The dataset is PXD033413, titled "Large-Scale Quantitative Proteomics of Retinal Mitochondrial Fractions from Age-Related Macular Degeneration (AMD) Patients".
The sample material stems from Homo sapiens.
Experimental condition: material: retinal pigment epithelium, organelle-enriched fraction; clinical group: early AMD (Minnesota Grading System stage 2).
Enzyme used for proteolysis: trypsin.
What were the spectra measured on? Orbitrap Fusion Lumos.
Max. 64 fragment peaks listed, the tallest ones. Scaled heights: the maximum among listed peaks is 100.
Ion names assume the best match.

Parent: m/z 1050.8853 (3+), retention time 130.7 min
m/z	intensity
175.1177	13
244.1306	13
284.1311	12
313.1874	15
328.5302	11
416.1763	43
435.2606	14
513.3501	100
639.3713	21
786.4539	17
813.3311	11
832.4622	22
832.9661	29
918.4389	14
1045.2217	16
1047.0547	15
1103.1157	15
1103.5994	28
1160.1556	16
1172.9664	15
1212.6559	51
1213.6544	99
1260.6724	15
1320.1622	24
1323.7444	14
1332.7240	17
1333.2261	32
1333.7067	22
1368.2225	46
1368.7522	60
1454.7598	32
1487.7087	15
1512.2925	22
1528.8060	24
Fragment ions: 175.1177 (y1), 244.1306 (b2), 416.1763 (b4), 513.3501 (y4), 639.3713 (y11(2+)), 832.4622 (y14(2+)), 832.9661 (y14(2+)+i), 1045.2217 (prec-17(3+)), 1103.1157 (y19(2+)), 1260.6724 (y22(2+)), 1332.7240 (y24(2+)), 1333.2261 (y24(2+)+i), 1368.2225 (y25(2+)), 1487.7087 (b15)
Hits: {"KDGN[Deamidated]ASGTTLLEALDC[Carbamidomethyl]ILPPTRPTDKPLR": 0.30, "another sequence or form": 0.70}
Observed mass: 3149.634 Da